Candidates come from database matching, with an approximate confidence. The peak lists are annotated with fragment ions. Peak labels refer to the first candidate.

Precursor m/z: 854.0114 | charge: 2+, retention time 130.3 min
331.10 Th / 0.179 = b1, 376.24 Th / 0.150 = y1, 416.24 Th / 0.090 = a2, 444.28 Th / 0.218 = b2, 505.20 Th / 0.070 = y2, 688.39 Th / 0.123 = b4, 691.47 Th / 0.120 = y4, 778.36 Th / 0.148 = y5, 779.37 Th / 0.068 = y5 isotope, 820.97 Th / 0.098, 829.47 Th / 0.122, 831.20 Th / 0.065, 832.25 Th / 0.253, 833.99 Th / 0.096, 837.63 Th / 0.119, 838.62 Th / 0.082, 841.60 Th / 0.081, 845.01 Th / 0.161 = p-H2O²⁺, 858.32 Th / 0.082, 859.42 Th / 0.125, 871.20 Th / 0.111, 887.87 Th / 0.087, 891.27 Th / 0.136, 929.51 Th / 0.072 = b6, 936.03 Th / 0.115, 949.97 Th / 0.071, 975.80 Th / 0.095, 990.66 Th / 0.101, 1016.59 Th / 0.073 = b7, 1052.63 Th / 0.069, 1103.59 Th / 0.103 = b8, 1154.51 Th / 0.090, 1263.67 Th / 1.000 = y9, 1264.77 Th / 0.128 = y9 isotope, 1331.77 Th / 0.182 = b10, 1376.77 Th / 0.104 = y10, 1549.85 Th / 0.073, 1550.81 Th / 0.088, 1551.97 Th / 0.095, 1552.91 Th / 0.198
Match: (tmt)-TLPFQLSSVEK(tmt)
P(correct): 0.99
Modifications: a TMT 6/10/11-plex tag on the N-terminus and a TMT 6/10/11-plex tag on K11; Formula: C73[13C]8H133N15[15N]2O22; Calculated monoisotopic mass: 1706.0020 Da; Precursor mass error: +3.6 ppm; Backbone bonds with an ion: 8 of 10; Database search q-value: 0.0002; Source protein: ATPase MORC2 (MORC2, Q9Y6X9); Position in protein: 507-517; Organism: Homo sapiens; Observed mass: 1706.008 Da

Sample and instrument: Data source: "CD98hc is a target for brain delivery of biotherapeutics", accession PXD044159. Sample origin: Homo sapiens. The study engineers an Fc-based transport vehicle binding CD98hc (SLC3A2) to carry antibodies across the blood-brain barrier, and characterises its kinetics and biodistribution in knock-in mice and cynomolgus monkeys. These runs are TMT-multiplexed proteomics of isolated brain vessels (capillaries), likely used to profile membrane transporter targets such as CD98hc at the blood-brain barrier. The runs are two TMT sets, each split into 8 high-pH fractions. Digestion enzyme: trypsin. Mass spectrometer: Orbitrap Fusion. Fragmentation method: CID. Fragment m/z values are accurate only to about 0.5.